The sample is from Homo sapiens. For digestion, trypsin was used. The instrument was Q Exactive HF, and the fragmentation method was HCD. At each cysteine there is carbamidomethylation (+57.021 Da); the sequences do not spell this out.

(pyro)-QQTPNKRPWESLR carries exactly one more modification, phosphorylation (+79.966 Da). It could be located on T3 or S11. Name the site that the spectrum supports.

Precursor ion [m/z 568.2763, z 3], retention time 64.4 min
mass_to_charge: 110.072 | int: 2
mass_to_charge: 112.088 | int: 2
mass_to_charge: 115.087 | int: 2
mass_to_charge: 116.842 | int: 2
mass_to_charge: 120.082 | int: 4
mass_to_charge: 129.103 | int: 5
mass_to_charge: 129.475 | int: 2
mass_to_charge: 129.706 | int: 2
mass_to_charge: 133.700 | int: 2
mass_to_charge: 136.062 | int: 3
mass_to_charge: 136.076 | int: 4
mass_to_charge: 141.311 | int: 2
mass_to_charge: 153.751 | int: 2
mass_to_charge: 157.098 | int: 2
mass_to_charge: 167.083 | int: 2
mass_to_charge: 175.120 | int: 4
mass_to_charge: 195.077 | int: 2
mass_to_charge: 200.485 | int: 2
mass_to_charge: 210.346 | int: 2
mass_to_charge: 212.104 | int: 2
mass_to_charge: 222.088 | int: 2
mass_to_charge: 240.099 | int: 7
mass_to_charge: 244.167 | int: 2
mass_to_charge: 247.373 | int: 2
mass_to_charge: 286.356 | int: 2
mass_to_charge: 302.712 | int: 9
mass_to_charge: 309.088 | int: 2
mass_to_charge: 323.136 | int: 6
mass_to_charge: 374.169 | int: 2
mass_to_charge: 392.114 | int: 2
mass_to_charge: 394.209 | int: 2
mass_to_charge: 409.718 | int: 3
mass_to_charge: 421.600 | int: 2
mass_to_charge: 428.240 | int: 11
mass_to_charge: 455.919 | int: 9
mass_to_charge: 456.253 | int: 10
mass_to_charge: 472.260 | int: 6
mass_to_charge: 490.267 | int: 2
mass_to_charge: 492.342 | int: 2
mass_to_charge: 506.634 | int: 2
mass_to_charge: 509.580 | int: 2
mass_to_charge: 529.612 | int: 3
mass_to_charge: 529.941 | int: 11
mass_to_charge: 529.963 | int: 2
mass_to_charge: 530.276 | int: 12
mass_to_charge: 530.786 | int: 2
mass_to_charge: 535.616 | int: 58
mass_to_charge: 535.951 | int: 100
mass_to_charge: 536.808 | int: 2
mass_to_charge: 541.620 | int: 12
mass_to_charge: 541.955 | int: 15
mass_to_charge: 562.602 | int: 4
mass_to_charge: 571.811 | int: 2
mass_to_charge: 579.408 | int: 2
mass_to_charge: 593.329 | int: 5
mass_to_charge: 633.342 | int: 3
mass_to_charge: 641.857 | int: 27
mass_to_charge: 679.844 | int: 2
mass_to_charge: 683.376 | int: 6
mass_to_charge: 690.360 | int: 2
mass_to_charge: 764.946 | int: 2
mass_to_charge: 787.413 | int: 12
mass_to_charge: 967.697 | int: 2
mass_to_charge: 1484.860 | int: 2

It is on T3, making the peptide (pyro)-QQT(ph)PNKRPWESLR. The modification must be on T3, not on S11, to fit y7^2 at 472.260, y10^2 at 641.857 and y6 at 787.413.

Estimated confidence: secure
Assigned peaks:
imm(R-17) 112.088
y1 175.120
a2 212.104
b2-18 222.088
b2 240.099
b3-98 323.136
y6^2 394.209
b7-98^2 409.718
y10^3 428.240
y7^2 472.260
precursor-98^3 535.616
precursor-98^3 isotope 535.951
precursor-17^3 562.602
y9^2 593.329
y10-17^2 633.342
y10^2 641.857
y11-98^2 683.376
y5 690.360
y6 787.413